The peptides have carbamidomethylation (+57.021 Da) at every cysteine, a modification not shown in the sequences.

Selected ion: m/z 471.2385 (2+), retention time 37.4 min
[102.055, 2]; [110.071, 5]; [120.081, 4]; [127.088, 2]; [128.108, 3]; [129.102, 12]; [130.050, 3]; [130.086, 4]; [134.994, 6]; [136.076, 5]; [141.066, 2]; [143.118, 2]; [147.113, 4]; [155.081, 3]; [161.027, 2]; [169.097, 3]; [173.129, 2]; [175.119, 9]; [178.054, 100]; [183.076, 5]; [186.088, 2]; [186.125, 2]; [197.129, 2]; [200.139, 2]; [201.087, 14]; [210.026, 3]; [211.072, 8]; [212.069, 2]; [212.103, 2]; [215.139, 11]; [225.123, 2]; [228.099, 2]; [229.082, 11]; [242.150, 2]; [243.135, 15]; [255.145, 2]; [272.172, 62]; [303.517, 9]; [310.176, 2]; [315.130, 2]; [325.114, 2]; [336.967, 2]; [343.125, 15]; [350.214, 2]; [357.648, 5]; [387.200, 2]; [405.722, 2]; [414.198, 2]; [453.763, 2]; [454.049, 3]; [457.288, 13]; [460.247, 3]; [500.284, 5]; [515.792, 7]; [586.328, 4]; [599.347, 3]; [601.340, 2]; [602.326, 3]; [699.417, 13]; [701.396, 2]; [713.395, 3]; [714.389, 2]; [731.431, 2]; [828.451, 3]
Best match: [Acetyl]-DANVIDPR
Reliability: 0.80
Assignments: 272.17 = y2 | 343.13 = b3 | 201.09 = a2 | 229.08 = b2 | 175.12 = y1 | 211.07 = b2-H2O | 500.28 = y4 | 599.35 = y5 | 713.40 = y6 | 130.05 = a1 | 255.15 = y2-NH3 | 325.11 = b3-H2O | 387.20 = y3 | 315.13 = a3

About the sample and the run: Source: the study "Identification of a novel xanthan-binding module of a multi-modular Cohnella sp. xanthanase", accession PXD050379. The sample analysed here came from Cohnella sp. The sample: strain: 56 VKM B-36720; genome: JAZDQE000000000; material: culture supernatant (secretome); extract: in-gel tryptic digest. Proteins were subjected to digestion with trypsin. Run on Q Exactive HF, fragmented with HCD.